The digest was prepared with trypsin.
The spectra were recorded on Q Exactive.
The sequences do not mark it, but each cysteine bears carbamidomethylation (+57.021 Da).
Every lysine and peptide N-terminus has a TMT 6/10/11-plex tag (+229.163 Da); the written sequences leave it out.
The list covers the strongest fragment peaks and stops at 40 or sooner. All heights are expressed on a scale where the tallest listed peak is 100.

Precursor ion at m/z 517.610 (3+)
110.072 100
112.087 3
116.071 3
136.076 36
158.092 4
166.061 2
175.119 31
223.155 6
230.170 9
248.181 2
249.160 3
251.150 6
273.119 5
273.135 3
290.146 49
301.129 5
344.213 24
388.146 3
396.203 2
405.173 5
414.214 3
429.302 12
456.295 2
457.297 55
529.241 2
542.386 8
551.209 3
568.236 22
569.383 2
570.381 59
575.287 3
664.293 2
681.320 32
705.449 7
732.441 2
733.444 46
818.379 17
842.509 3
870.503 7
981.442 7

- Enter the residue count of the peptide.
  The peptide has 10 residues.

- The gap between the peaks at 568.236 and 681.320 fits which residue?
  Delta = 113.084; match: leucine or isoleucine (L/I) (residue mass 113.084).

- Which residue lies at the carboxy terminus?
  Arginine, R.

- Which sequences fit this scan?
  NLIYHLYDDR
Estimated probability: 99%

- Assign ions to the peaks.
  175.119 (y1), 290.146 (y2), 405.173 (y3), 568.236 (y4), 681.320 (y5), 818.379 (y6), 981.442 (y7), 344.213 (b1), 457.297 (b2), 570.381 (b3), 733.444 (b4), 870.503 (b5), 158.092 (y1-NH3), 273.119 (y2-NH3), 388.146 (y3-NH3), 551.209 (y4-NH3), 664.293 (y5-NH3), 429.302 (a2), 542.386 (a3), 705.449 (a4), 842.509 (a5), 223.155 (internal HL-CO), 251.150 (internal HL), 273.135 (internal YH-CO), 301.129 (internal YH), 414.214 (internal IYH), 529.241 (internal HLYD), 110.072 (Imm-H), 112.087 (Imm-R-NH3), 136.076 (Imm-Y), 230.170 (whole tag)

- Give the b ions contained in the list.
  b1, b2, b3, b4 and b5.

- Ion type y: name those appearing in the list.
  y1, y2, y3, y4, y5, y6 and y7.

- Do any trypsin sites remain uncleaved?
  None were missed.